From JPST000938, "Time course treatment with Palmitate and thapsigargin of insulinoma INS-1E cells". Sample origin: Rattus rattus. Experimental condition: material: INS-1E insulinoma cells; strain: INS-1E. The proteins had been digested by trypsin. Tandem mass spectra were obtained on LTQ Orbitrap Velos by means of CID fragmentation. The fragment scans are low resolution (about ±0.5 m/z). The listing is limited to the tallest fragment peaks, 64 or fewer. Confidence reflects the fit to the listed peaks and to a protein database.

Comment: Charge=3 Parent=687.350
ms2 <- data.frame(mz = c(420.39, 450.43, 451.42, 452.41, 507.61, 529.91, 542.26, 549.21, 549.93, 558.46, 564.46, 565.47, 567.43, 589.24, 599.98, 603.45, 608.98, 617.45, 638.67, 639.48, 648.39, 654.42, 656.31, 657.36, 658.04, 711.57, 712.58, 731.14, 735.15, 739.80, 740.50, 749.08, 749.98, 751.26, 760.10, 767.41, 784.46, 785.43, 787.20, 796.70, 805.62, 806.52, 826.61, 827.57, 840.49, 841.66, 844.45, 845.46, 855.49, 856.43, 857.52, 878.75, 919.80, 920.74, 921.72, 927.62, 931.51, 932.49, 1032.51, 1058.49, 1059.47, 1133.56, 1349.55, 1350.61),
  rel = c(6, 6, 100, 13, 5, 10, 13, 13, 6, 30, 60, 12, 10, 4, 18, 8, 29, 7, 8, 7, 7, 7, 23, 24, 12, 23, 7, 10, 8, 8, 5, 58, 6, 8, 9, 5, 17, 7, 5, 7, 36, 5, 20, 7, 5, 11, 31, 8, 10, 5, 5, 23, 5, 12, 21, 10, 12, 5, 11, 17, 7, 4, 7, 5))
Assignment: [+304.2054]-DM[+15.9949]GGYSTTTDFIK[+304.2054] - 0.99
Modifications: an iTRAQ 8-plex tag on the N-terminus, oxidation on M2 and an iTRAQ 8-plex tag on K13 | Intensity explained: 57% | Bond coverage: 9 of 12 | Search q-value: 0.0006 | Neutral mass: 2059.028 Da | Order not fixed by the main ion series: M2-Y5
Assignments:
b1 420.39
y1 451.42
y1 13C 452.41
b8-H2O²⁺ 558.46
y2 564.46
b2 or b8²⁺ 567.43
y8-H2O²⁺ 599.98
y8²⁺ or b9-H2O²⁺ 608.98
y3 711.57
y3 13C 712.58
b11²⁺ 749.08
b12²⁺ 805.62
y4 826.61
y4 13C 827.57
b5 844.45
b5 13C 845.46
y5 927.62
b6 931.51
b6 13C 932.49
b7 1032.51
b8 1133.56
b10 1349.55
b10 13C 1350.61